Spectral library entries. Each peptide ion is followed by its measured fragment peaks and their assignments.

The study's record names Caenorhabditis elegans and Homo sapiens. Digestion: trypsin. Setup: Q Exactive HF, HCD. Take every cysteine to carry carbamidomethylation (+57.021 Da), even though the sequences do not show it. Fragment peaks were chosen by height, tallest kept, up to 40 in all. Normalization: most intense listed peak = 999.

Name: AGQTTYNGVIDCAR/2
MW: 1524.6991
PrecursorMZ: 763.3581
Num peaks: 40
110.072 344
112.051 185
129.066 438 b2+
129.102 427
130.087 259
136.062 161
136.076 495 imm. Y
146.092 216
147.113 332
152.057 168
171.113 240
175.120 793 y1+
185.092 308
186.088 319 internal GQ
201.123 212
212.104 280
213.087 156
226.082 158
229.129 171 a3+
257.125 450 b3+
269.124 193
286.150 177
313.148 203
340.159 160 b4-H2O+
357.175 205
358.173 197 b4+
406.186 791 y3+
424.141 228
521.213 415 y4+
634.299 532 y5+
699.376 195
733.367 185 y6+
745.367 190
790.390 790 y7+
887.401 215 y8-NH3+
904.433 918 y8+
1050.469 167 y9-NH3+
1067.494 999 y9+
1168.544 690 y10+
1269.595 491 y11+
Chance of being right: 99%

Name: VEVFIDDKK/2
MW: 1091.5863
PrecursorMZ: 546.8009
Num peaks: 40
84.045 132 imm. E-H2O
84.081 302 imm. K-NH3
86.097 624 imm. L/I
87.056 141
88.040 89 imm. D
101.072 122
102.055 314 imm. E
110.072 341
120.081 210 imm. F
129.066 84
129.102 999 y1-H2O+
130.087 279 y1-NH3+
136.076 318
143.118 103
147.113 541 y1+
157.097 178
169.097 132
171.113 103
173.129 93
175.119 193
183.113 105
186.087 157
186.124 71
197.129 227
201.123 389 a2+
204.135 150
212.102 84
215.139 71
225.124 118
226.119 97
229.094 126
229.119 416 b2+
275.172 139
275.208 103 y2+
299.171 96
310.177 196 b3-H2O+
354.167 79
372.225 278 y3-H2O+
608.343 193
765.415 104 y6+
Chance of being right: 99%

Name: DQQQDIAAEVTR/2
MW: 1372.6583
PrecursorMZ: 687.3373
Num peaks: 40
101.072 510 imm. Q
110.072 627
120.081 496
129.066 267
129.102 794
130.087 467
133.061 568
136.076 309
147.113 825
152.057 377
157.098 293
159.077 308
175.119 624 y1+
185.165 288
186.124 256
187.108 332
198.088 275
200.139 278
201.123 325
216.099 263 a2+
221.128 353
227.067 280 b2-NH3+
240.098 268
242.150 417
244.093 831 b2+
244.166 330
258.144 305
272.171 309
301.188 255
315.066 328
329.184 263
355.123 349 b3-NH3+
372.149 293 b3+
556.791 320 y10-H2O++
575.319 400 y5+
646.353 999 y6+
759.443 413 y7+
874.464 800 y8+
1002.520 529 y9+
1130.579 282 y10+
Chance of being right: 99%

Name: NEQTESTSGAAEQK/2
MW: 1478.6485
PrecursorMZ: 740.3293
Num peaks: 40
102.056 136 imm. E
110.072 241
116.082 153
129.066 130
129.103 345 y1-H2O+
130.086 116 y1-NH3+
147.113 303 y1+
175.119 463
199.071 133
200.103 121 internal GAA
216.098 206 a2+
226.082 101 b2-H2O+
230.114 134
244.093 170 b2+
245.076 139
248.160 143
258.146 197 y2-NH3+
264.098 111
275.172 192 y2+
283.111 178
284.124 224
313.186 141
372.151 170 b3+
410.206 239
430.230 999
446.273 139
475.251 119 y4+
583.332 225
603.310 101 y6+
609.784 137 y12-H2O++
612.369 134
661.316 172
676.348 517
690.340 155 y7+
707.795 160
722.341 284
791.389 113 y8+
878.419 179 y9+
1007.467 121 y10+
1108.511 196 y11+
Chance of being right: 90%